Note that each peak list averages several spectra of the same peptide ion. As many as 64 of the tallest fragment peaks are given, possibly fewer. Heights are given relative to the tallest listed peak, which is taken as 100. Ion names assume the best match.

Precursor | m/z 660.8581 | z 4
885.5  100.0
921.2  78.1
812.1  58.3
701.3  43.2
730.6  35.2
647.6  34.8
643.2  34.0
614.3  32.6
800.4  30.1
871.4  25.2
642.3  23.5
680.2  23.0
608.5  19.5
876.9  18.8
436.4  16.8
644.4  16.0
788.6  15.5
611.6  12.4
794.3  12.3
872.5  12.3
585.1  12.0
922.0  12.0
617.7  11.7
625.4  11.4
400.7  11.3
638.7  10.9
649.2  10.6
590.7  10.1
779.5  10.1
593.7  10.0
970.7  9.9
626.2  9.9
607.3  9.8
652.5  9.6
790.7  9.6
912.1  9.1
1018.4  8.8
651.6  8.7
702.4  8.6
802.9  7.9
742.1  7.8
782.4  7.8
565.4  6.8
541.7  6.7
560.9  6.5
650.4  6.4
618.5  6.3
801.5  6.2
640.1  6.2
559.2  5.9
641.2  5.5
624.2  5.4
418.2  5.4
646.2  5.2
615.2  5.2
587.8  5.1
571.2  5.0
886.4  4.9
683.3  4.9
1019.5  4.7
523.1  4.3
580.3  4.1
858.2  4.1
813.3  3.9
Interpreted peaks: y12(2+) (680.2), y13(2+) +T (730.6), y14(2+) +Y (812.1), y15(2+) +F (885.5), y16(2+) +A (921.2), y16(3+) (614.3), y17(2+) +V (970.7), y21(3+) (794.3), b6 (701.3), b7 +V (800.4), b8 +A (871.4), b9 +F (1018.4), b11(2+) +YT (642.3), b6-H2O (683.3), b7-H2O (782.4), y5 or y17(3+) (647.6), b6 13C (702.4), b7 13C (801.5), b8 13C (872.5), b9 13C (1019.5)
Rank 1: M[+15.9949]LPEDVVAFYTAELTLALIHLHK
Certainty: 99%
Chemical formula: C123H194N28O34S
Matched intensity: 57%
Source protein: Serine/threonine-protein kinase psk1 (psk1, Q12706)
Position in protein: 186-208
Order not fixed by the main ion series: M1-L2, P3-V6, A12-K23

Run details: Sample from Schizosaccharomyces pombe. Which fragmentation method? CID. Low-resolution MS/MS; allow 0.5 m/z on fragment masses.